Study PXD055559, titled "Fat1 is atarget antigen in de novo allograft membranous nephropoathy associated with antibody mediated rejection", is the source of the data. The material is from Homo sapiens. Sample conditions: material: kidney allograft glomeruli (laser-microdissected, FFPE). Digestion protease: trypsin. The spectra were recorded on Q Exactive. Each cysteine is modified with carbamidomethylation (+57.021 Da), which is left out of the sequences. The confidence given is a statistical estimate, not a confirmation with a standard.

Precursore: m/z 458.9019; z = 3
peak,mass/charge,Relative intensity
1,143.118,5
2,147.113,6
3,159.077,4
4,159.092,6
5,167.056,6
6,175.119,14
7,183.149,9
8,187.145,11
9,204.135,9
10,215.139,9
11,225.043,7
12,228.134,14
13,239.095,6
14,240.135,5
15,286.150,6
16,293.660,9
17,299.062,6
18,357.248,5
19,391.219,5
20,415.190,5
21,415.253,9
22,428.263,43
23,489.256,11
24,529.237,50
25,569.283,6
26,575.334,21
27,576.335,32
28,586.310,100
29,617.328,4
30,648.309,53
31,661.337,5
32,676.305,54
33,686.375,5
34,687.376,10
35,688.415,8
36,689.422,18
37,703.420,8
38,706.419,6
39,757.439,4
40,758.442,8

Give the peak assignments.
y1 +R = 175.119, y3 +WQ = 489.256, y4 +P = 586.310, y4++ = 293.660, b2 +RE = 286.150, b3 +E = 415.190, b4 +N = 529.237, b5 +F = 676.305, y4-NH3 = 569.283, a5 = 648.309, W immonium = 159.092

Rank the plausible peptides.
1) REENFLPWQR (0.99)
Apparently also in the isolation window: AGVIFPVGR, charge 2, m/z 458.27; its peaks: b3 = 228.134, y4 = 428.263, y5 = 575.334, y6 = 688.415